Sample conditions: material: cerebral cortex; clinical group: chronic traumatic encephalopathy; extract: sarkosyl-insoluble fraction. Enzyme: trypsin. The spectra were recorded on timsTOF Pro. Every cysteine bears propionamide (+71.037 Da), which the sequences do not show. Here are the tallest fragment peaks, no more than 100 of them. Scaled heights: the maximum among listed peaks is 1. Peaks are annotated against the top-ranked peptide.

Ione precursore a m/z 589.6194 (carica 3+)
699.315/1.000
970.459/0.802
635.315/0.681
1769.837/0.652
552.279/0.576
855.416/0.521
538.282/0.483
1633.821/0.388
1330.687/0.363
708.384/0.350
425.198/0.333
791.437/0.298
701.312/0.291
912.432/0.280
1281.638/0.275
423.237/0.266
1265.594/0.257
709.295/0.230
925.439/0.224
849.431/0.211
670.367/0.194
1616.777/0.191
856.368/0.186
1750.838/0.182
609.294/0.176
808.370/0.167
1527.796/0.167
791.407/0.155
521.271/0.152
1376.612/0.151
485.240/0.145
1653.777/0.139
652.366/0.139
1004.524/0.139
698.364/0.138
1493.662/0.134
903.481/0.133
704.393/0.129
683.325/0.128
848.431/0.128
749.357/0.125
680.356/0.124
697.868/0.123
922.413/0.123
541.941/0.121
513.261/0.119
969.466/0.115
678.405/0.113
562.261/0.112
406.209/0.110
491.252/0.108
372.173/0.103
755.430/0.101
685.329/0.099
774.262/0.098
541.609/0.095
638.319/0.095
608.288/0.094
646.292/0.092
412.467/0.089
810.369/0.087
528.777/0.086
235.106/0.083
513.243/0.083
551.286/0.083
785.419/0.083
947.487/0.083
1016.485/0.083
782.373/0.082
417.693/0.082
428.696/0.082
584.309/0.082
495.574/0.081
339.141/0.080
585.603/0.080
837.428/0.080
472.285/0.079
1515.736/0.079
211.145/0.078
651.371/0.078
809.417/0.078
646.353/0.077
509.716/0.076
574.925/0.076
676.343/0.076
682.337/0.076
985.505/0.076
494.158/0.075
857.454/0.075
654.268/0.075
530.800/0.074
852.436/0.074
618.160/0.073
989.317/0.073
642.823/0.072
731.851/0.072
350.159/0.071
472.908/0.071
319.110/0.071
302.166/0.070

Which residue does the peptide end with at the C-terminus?
Arginine (R)

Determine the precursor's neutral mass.
Neutral mass = 3 × (m/z − 1.00728) = 1765.836 Da.

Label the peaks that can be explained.
internal GM(+15.99)N	319.110
y(5)^2	350.159
y(3)-NH3	406.209
y(3)	423.237
b(3)	425.198
b(8)^2	485.240
b(4)	538.282
y(4)	552.279
b(10)^2	608.288
y(5)-CH4SO	635.315
b(5)	651.371
y(5)	699.315
b(6)	708.384
y(12)-NH3^2	731.851
y(7)-CH4SO	848.431
b(7)	855.416
y(7)	912.432
b(8)	969.466
y(13)	1653.777

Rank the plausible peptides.
LCHLLGM(+15.99)NVM(+15.99)EFTR (confidence 99%)

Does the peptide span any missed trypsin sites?
There are none.